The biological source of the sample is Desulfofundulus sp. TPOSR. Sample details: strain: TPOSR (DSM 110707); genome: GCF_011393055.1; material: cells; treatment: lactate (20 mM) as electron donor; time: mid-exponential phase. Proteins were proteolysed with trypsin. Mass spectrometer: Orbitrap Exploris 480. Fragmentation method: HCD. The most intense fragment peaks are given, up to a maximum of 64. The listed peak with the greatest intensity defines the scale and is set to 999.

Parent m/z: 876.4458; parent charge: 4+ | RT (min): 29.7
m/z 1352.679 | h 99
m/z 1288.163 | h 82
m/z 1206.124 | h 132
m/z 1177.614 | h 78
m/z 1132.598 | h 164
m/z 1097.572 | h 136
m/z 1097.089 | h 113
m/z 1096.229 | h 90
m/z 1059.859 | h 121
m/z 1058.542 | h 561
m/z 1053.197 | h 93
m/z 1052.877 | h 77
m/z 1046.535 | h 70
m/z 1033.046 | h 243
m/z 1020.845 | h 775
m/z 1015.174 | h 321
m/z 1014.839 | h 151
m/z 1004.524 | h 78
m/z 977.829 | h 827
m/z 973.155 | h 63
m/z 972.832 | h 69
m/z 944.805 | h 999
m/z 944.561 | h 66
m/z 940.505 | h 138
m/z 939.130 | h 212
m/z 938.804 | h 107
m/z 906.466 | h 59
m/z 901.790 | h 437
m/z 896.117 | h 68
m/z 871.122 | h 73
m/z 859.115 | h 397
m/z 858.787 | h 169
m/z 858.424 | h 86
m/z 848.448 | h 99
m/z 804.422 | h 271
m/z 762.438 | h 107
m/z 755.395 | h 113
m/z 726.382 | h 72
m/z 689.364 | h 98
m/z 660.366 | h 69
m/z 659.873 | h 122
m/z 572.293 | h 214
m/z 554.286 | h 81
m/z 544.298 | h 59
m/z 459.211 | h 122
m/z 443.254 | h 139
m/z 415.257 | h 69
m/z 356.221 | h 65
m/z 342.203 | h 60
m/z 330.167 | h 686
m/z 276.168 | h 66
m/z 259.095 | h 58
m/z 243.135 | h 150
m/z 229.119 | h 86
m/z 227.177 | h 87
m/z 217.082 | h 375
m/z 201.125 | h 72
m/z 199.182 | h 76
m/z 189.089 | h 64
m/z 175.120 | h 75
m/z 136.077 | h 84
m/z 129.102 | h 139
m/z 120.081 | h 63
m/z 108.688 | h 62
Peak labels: 175.120 is y1 +R, 659.873 is y11 2+, 804.422 is y14 2+ +SAM, 940.505 is y17 2+ +KGS, 1004.524 is y18 2+ +Q, 1033.046 is y19 2+ +G, 1097.089 is y20 2+ +Q, 1132.598 is y21 2+ +A, 755.395 is y21 3+, 1206.124 is y22 2+ +F, 858.787 is y23 3+ +Y, 944.805 is y25 3+ +EE, 977.829 is y26 3+ +V, 1020.845 is y27 3+ +E, 1058.542 is y28 3+ +L, 1096.229 is y29 3+ +I, 217.082 is b2 +TD, 330.167 is b3 +I, 443.254 is b4 +L, 572.293 is b5 +E, 901.790 is b24 3+, 459.211 is y4-NH3, 554.286 is b5-H2O, 189.089 is a2, 415.257 is a4, 544.298 is a5, 199.182 is int. IL-CO, 201.125 is int. DI-CO, 227.177 is int. IL, 229.119 is int. DI, 243.135 is int. LE, 259.095 is int. EE, 342.203 is int. DIL, 356.221 is int. ILE, 120.081 is immonium F, 136.077 is immonium Y, 859.115 is y23 3+ iso1
Peptide call: TDILEVEEYFAQGQKGSSAMPHKRNPITAER (99%)
Mass error: +6.6 ppm
Share of listed intensity explained: 75%
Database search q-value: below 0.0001
Source protein: Adenylosuccinate lyase (SAMN02745219_02436, A0A1M6IVM6)
Protein positions: 246-276
Neutral mass: 3501.754 Da